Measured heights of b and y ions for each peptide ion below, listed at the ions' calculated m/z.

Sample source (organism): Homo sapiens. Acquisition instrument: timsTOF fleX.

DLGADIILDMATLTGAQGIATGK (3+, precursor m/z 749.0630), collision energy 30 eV
    357.18 55 (b4)
    376.22 92 (y4)
    401.72 94 (y9^2)
    472.20 46 (b5)
    546.32 87 (y6)
    559.31 97 (y12^2)
    585.29 100 (b6)
    674.38 70 (y7)
    698.37 63 (b7)
    745.42 59 (y8)
    802.44 98 (y9)
    811.46 57 (b8)
    830.95 92 (y17^2)
    903.49 59 (y10)
    926.48 60 (b9)
    1016.57 75 (y11)
    1057.52 12 (b10)
    1117.62 66 (y12)
    1128.56 45 (b11)
    1229.61 36 (b12)

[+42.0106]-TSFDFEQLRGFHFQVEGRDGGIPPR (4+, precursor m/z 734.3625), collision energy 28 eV
    356.19 84 (y7^2)
    434.24 9 (y8^2)
    891.92 70 (b14^2)
    941.45 100 (b15^2)
    1005.97 85 (b16^2)
    1053.54 75 (y10)

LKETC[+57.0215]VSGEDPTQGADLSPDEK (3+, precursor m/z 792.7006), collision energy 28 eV
    488.24 54 (y4)
    530.25 73 (y10^2)
    575.27 21 (y5)
    580.78 100 (y11^2)
    629.30 61 (y12^2)
    659.30 90 (b12^2)
    688.35 49 (y6)
    723.33 86 (b13^2)
    731.38 34 (b6)
    751.34 47 (y14^2)
    751.84 7 (b14^2)
    787.36 84 (b15^2)
    803.38 67 (y7)
    823.36 57 (y16^2)
    844.88 50 (b16^2)
    875.43 36 (b8)
    931.44 48 (y9)
    944.93 63 (b18^2)
    1059.50 69 (y10)
    1160.54 50 (y11)
    1257.60 54 (y12)

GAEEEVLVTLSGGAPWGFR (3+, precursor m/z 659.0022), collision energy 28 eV
    258.11 53 (b3)
    565.29 32 (y4)
    574.80 76 (y11^2)
    615.26 48 (b6)
    662.34 100 (y5)
    728.35 38 (b7)
    790.40 38 (y7)
    827.41 6 (b8)
    847.42 35 (y8)
    934.45 84 (y9)
    1148.58 38 (y11)

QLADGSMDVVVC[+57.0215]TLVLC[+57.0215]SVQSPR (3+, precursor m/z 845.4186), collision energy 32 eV
    242.15 43 (b2)
    272.17 47 (y2)
    359.20 100 (y3)
    473.74 60 (y8^2)
    487.26 86 (y4)
    586.33 64 (y5)
    630.34 31 (y11^2)
    673.36 47 (y6)
    710.36 56 (y12^2)
    759.89 33 (y13^2)
    818.33 14 (b8)
    833.39 52 (y7)
    916.47 23 (y16^2)
    917.40 12 (b9)
    946.48 40 (y8)
    1016.47 30 (b10)
    1045.55 41 (y9)
    1054.02 37 (y19^2)
    1111.53 25 (y20^2)
    1115.54 17 (b11)
    1147.05 24 (y21^2)
    1158.63 11 (y10)
    1419.71 7 (y12)
    1617.85 11 (y14)

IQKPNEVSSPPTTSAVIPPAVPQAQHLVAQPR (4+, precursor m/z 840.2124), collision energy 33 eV
    370.24 22 (b3)
    467.30 23 (b4)
    570.34 22 (y5)
    639.84 44 (b12^2)
    672.38 23 (y12^2)
    690.36 47 (b13^2)
    733.88 29 (b14^2)
    756.43 74 (y14^2)
    769.40 34 (b15^2)
    804.95 100 (y15^2)
    809.45 22 (b7)
    818.93 62 (b16^2)
    820.48 21 (y7)
    861.49 48 (y16^2)
    875.47 34 (b17^2)
    896.48 10 (b8)
    911.03 28 (y17^2)
    946.55 19 (y18^2)
    983.52 12 (b9)
    1019.57 54 (y9)
    1244.69 18 (y11)
    1537.79 5 (b15)

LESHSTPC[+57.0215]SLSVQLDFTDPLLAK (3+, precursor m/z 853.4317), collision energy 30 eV
    331.23 32 (y3)
    510.27 53 (y9^2)
    541.37 67 (y5)
    600.27 43 (b11^2)
    649.81 31 (b12^2)
    655.30 26 (b6)
    656.40 23 (y6)
    680.38 46 (y12^2)
    713.84 54 (b13^2)
    757.45 35 (y7)
    770.38 100 (b14^2)
    823.95 33 (y15^2)
    827.89 57 (b15^2)
    901.42 36 (b16^2)
    904.51 29 (y8)
    912.39 12 (b8)
    951.95 14 (b17^2)
    1009.46 41 (b18^2)
    1019.54 46 (y9)
    1112.50 43 (b10)
    1114.53 12 (b20^2)
    1132.62 33 (y10)
    1260.68 5 (y11)
    1426.66 12 (b13)
    1539.75 26 (b14)

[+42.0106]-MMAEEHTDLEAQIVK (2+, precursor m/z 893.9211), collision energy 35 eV
    305.10 68 (b2)
    376.14 42 (b3)
    487.32 69 (y4)
    634.22 100 (b5)
    687.40 37 (y6)
    800.49 24 (y7)
    872.33 46 (b7)
    915.51 9 (y8)
    987.35 63 (b8)
    1016.56 23 (y9)
    1100.44 20 (b9)
    1229.48 12 (b10)

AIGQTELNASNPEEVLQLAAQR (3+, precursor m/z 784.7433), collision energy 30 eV
    370.21 56 (b4)
    374.21 87 (y3)
    445.25 100 (y4)
    471.26 73 (b5)
    558.34 77 (y5)
    600.30 17 (b6)
    627.35 45 (y11^2)
    686.39 26 (y6)
    713.38 18 (b7)
    763.40 37 (y14^2)
    799.48 44 (y7)
    898.46 8 (b9)
    1099.54 43 (b11)
    1253.68 67 (y11)

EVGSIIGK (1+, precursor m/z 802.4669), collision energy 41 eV
    229.12 73 (b2)
    286.14 61 (b3)
    317.22 45 (y3)
    373.17 47 (b4)
    430.30 39 (y4)
    486.26 67 (b5)
    517.33 50 (y5)
    574.36 100 (y6)
    599.34 88 (b6)
    656.36 60 (b7)
    673.42 40 (y7)

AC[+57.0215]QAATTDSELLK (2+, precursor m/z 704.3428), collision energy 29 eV
    232.08 83 (b2)
    360.13 35 (b3)
    431.17 49 (b4)
    502.21 48 (b5)
    589.36 52 (y5)
    603.26 49 (b6)
    704.30 100 (b7)
    704.38 24 (y6)
    805.43 90 (y7)
    906.36 27 (b9)
    906.48 68 (y8)
    977.51 70 (y9)
    1048.55 7 (y10)
    1176.61 30 (y11)

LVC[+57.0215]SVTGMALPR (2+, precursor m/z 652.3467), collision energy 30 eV
    272.17 57 (y2)
    373.19 56 (b3)
    385.26 36 (y3)
    456.29 21 (y4)
    460.22 58 (b4)
    559.29 50 (b5)
    587.33 16 (y5)
    644.35 100 (y6)
    660.34 9 (b6)
    745.40 47 (y7)
    844.47 35 (y8)
    848.40 52 (b8)
    919.44 34 (b9)
    931.50 83 (y9)
    1032.52 31 (b10)
    1091.53 36 (y10)

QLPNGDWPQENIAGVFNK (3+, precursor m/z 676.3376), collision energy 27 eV
    408.22 60 (y3)
    453.25 43 (b4)
    496.26 100 (y9^2)
    564.31 83 (y5)
    608.82 22 (y11^2)
    625.29 41 (b6)
    635.35 69 (y6)
    748.44 19 (y7)
    811.37 9 (b7)
    862.48 79 (y8)
    991.52 9 (y9)